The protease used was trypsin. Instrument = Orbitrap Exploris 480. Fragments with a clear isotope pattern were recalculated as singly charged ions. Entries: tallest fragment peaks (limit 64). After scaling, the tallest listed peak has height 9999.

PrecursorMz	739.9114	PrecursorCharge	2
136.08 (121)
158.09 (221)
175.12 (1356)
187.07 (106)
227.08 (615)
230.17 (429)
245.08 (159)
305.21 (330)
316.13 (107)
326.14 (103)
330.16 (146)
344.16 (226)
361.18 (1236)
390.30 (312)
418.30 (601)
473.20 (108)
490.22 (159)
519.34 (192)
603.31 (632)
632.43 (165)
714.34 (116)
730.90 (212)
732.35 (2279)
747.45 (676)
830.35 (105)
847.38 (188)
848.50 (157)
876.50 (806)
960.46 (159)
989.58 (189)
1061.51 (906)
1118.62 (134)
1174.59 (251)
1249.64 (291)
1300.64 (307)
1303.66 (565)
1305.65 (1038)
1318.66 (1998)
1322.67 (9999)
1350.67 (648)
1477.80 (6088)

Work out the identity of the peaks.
{"y1+ +R": 175.12, "y3+ +GE": 361.18, "y4+ +E": 490.22, "y5+ +L": 603.31, "y6+ +E": 732.35, "y7+ +D": 847.38, "y8+ +L": 960.46, "y9+ +T": 1061.51, "b1+ +(tmtpro)-I": 418.30, "b2+ +T": 519.34, "b3+ +L": 632.43, "b4+ +D": 747.45, "b5+ +E": 876.50, "b6+ +L": 989.58, "b7+ +E": 1118.62, "y1-NH3+": 158.09, "y3-NH3+": 344.16, "y4-NH3+": 473.20, "y6-H2O+": 714.34, "y7-NH3+": 830.35, "a1+": 390.30, "a5+": 848.50, "prec-H2O++": 730.90, "int. TLD": 330.16, "intact tag": 305.21}

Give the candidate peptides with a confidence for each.
(tmtpro)-ITLDELEGER
Assignment confidence: 0.90

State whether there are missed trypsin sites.
Count: 0.